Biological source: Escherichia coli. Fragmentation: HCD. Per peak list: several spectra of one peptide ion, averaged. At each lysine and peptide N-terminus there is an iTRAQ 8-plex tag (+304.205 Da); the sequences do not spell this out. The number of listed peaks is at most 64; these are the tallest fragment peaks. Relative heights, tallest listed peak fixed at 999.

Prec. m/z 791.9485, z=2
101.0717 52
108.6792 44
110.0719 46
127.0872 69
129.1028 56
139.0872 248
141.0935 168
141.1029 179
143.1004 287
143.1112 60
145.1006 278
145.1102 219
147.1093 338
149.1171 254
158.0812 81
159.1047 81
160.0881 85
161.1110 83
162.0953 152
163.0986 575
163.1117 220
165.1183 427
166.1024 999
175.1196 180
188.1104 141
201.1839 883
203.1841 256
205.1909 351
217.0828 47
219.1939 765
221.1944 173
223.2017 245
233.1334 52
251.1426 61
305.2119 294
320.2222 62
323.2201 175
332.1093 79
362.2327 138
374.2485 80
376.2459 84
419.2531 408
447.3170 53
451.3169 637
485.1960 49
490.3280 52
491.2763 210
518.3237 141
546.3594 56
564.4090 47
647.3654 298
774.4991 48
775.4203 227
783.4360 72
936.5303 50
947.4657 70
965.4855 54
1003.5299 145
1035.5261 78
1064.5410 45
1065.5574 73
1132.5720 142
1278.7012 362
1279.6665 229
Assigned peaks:
mz,ion
451.3169,y1 +K
936.5303,y5
1065.5574,y6 +E
419.2531,b1 +N
518.3237,b2 +V
647.3654,b3 +E
775.4203,b4 +Q
1003.5299,b6 +VE
1132.5720,b7 +E
490.3280,a2
783.4360,precursor-NH3^2
101.0717,Imm-Q
305.2119,cleaved tag
Suggested sequence: NVEQVEEK - 99%
Modifications: only the fixed ones
Formula: C54[13C]14H115N17[15N]2O23
Theoretical neutral mass: 1581.8824 Da
Source protein: Endonuclease III (nth, P0AB83)